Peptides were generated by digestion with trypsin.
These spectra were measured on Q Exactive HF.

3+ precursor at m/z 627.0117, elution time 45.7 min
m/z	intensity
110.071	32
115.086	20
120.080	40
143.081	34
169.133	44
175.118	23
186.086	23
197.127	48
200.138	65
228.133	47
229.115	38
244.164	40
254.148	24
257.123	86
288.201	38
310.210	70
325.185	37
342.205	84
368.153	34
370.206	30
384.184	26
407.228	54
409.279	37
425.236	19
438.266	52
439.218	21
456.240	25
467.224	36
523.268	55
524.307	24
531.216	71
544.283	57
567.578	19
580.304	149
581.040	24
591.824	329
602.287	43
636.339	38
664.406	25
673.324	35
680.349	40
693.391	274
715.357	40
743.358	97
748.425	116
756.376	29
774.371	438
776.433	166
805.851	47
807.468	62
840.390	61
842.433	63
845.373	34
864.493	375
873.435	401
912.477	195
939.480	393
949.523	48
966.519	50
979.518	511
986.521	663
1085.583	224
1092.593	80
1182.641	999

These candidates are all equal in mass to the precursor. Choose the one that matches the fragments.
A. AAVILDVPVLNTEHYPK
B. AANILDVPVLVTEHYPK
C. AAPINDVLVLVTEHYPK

Which one? B, AANILDVPVLVTEHYPK.

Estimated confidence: confident
Ion assignments:
244.16: y2
407.23: y3
544.28: y4
673.32: y5
774.37: y6
873.44: y7
986.52: y8
1085.58: y9
1182.64: y10
591.82: y10²⁺
143.08: b2
257.12: b3
370.21: b4
580.30: b6-H2O
680.35: b7-NH3
776.43: b8-H2O
115.09: a2
169.13: int(VP-CO)
186.09: int(AN)
197.13: int(VP)
200.14: int(NI-CO)
228.13: int(NI)
229.12: int(LD)
310.21: int(PVL)
368.15: int(TEH)
409.28: int(VPVL)
425.24: int(LDVP)
456.24: int(NILD)
467.22: int(VTEH)
531.22: int(TEHY)
110.07: immonium H